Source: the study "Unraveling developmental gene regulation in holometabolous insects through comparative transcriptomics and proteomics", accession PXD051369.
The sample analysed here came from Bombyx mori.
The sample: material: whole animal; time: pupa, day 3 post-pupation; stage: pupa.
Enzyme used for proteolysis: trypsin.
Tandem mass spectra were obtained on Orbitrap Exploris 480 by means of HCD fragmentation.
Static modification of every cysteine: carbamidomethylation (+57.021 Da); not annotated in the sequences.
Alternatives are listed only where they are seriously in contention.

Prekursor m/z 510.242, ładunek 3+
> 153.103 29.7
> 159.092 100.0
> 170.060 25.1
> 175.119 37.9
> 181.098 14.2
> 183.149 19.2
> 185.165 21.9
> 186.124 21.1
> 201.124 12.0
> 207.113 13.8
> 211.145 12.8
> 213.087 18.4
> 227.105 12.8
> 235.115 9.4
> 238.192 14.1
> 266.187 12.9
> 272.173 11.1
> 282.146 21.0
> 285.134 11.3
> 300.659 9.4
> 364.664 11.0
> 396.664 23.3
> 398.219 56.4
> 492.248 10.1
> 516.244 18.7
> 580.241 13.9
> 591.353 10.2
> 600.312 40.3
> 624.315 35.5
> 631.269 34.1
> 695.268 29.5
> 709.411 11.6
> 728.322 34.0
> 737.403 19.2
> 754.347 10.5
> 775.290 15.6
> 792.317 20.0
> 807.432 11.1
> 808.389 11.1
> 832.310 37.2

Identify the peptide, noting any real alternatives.
* LFHPELPDEM[+15.9949]ER (very strong, 99%)

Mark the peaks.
{"175.119": "y1", "364.664": "y6-CH4SO(2+)", "396.664": "y6(2+)", "398.219": "b3", "516.244": "y4-CH4SO", "580.241": "y4", "624.315": "b5", "631.269": "y5-CH4SO", "695.268": "y5", "728.322": "y6-CH4SO", "737.403": "b6", "775.290": "y6-NH3", "792.317": "y6"}

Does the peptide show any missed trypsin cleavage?
No missed sites.